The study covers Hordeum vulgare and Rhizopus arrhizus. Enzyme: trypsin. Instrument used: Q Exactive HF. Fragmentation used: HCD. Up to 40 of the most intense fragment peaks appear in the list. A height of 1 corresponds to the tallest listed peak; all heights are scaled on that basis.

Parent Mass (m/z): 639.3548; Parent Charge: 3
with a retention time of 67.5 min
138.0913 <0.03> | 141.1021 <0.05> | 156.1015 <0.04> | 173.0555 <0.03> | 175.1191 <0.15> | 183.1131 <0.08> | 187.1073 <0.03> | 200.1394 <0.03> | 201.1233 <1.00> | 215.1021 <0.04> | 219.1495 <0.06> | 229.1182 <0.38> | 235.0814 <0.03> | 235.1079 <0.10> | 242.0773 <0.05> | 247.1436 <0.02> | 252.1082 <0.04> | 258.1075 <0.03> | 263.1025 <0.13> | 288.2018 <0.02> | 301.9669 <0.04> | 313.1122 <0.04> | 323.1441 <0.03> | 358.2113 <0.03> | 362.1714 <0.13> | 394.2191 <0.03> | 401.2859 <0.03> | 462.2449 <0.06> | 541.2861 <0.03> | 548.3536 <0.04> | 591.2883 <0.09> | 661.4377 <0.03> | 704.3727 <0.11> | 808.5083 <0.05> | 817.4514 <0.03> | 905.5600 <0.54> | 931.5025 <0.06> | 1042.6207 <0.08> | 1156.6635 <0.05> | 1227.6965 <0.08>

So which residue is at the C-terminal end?
R (arginine).

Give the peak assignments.
y1	175.1191
int(VD-CO)	187.1073
a2	201.1233
int(VD)	215.1021
int(FV-CO)	219.1495
b2	229.1182
int(DF-CO)	235.1079
int(FV)	247.1436
int(NH)	252.1082
int(DF)	263.1025
y2	288.2018
int(ANH)	323.1441
int(PFL)	358.2113
int(VDF)	362.1714
y3	401.2859
y4	548.3536
y5	661.4377
y6	808.5083
y7	905.5600
y8	1042.6207
y9	1156.6635
y10	1227.6965

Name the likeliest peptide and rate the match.
DLVDFVANHPFLFLIR
Est. probability: 99%

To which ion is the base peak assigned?
It is a2 at m/z 201.1233: the first 2 residues (DL), charge 1+, minus CO.